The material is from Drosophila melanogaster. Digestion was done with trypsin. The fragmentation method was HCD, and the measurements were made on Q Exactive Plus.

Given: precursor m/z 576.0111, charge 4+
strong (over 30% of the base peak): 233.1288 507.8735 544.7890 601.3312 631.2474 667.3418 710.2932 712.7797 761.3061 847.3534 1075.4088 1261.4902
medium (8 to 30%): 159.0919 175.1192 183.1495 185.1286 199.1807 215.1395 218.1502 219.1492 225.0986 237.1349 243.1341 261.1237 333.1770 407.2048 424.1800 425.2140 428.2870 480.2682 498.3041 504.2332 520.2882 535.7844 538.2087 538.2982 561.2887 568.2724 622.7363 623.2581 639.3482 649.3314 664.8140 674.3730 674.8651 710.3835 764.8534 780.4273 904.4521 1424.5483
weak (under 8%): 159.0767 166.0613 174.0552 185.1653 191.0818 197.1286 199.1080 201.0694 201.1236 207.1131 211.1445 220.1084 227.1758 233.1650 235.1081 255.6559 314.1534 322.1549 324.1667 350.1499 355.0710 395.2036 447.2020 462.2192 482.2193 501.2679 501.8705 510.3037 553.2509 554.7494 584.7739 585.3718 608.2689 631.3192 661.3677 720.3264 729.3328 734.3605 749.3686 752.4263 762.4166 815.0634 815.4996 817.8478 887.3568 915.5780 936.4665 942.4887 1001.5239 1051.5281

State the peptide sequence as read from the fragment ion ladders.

Precursor m/z 576.0111 at 4+ works out to 2300.015 Da neutral mass.

For the y series, read from the C-terminus and start from water plus a proton (19.018):
y1 175.1192: +156.1014 = R
y3 395.2036: +220.0844 = a gap consistent with G + Y
y4 623.2581: +228.0545 = C(+125.05)
y5 710.2932: +87.0351 = S
y6 847.3534: +137.0602 = H
y7 1075.4088: +228.0554 = C(+125.05)
y8 1261.4902: +186.0814 = W
y9 1424.5483: +163.0581 = Y
The last y ion falls 876.47 short of MH+, which corresponds to an open gap

From a start of one proton (1.007), the b ions read from the N-terminal end:
b2 237.1349: +236.1276 = a gap consistent with H + V
b3 324.1667: +87.0318 = S
b4 425.2140: +101.0473 = T
b5 538.2982: +113.0842 = L/I
b6 667.3418: +129.0436 = E
b7 780.4273: +113.0855 = L/I

Joining the ladders at b 780.4273 and y 1424.5483: 97.05 = P

What the steps support is [gap 236.1276]STLELPYWC[+125.0477]HSC[+125.0477][gap 220.0844]R; they leave the rest open. Any L could be I.

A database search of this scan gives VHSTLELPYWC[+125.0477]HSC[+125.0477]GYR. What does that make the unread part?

VH accounts for the 236.1276 gap (calc. 236.127).
GY accounts for the 220.0844 gap (calc. 220.085).
Total: 2300.014 Da calculated, 2300.015 Da from the precursor.

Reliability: 99%
Explained peaks: 159.0919 (immonium W) | 175.1192 (y1) | 183.1495 (int LP-CO) | 197.1286 (int TL-H2O) | 211.1445 (int LP) | 215.1395 (int TL) | 225.0986 (int HS) | 233.1288 (int PY-CO) | 237.1349 (b2) | 243.1341 (int LE) | 261.1237 (int PY) | 322.1549 (int YW-CO) | 324.1667 (b3) | 350.1499 (int YW) | 395.2036 (y3) | 407.2048 (b4-H2O) | 424.1800 (y6²⁺) | 425.2140 (b4) | 447.2020 (int PYW) | 507.8735 (y10³⁺) | 510.3037 (a5) | 520.2882 (b5-H2O) | 538.2087 (y7²⁺) | 538.2982 (b5) | 622.7363 (y8-NH3²⁺) | 623.2581 (y4) | 631.2474 (y8²⁺) | 639.3482 (a6) | 649.3314 (b6-H2O) | 667.3418 (b6) | 710.2932 (y5) | 712.7797 (y9²⁺) | 752.4263 (a7) | 761.3061 (y10²⁺) | 762.4166 (b7-H2O) | 780.4273 (b7) | 817.8478 (y11²⁺) | 847.3534 (y6) | 1075.4088 (y7) | 1261.4902 (y8) | 1424.5483 (y9)